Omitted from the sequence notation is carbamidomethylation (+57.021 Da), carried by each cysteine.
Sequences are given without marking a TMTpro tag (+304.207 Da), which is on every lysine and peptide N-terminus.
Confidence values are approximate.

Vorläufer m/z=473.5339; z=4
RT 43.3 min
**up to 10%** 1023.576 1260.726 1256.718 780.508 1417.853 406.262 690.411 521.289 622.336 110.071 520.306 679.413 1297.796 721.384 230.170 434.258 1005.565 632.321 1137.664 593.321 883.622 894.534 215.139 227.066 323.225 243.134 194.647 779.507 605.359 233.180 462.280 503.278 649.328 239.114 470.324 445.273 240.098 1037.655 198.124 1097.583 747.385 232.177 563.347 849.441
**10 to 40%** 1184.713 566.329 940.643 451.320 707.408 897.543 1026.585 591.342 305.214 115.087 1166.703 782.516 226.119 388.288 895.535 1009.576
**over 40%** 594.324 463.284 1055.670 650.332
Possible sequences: {"TGMLEDGKK": 0.99}
Mods: only the fixed ones
Chemical formula: C64[13C]21H146N14[15N]6O24S
Calculated mass: 1890.1066 Da
Precursor mass error: -0.1 ppm
Share of listed intensity explained: 56%
Bond coverage: 8 of 8
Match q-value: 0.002
Taxon: Rattus norvegicus
Residues the ladder does not order: none
Peak identities:
b3: 594.324
b2: 463.284
y4: 1055.670
y5: 1184.713
a3: 566.329
y3: 940.643
y1: 451.320
b4: 707.408
tag ion: 305.214
y5-H2O: 1166.703
b1: 406.262
a4: 679.413
y6: 1297.796
y2: 883.622
int. LE-CO: 215.139
int. LE: 243.134
int. DGK: 605.359
b2-H2O: 445.273
y4-H2O: 1037.655

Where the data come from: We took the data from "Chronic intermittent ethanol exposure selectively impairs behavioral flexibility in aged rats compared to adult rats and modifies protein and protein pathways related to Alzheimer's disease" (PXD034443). The sample material stems from Rattus norvegicus. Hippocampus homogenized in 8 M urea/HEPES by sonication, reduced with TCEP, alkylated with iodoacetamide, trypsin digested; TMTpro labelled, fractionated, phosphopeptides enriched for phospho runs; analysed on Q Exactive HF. Experimental condition: material: hippocampus; time: aged (70 weeks old at start); tmt mix: ethanol gavage and water gavage rats; fraction: 7. Digestion protease: trypsin. Instrument used: Q Exactive HF.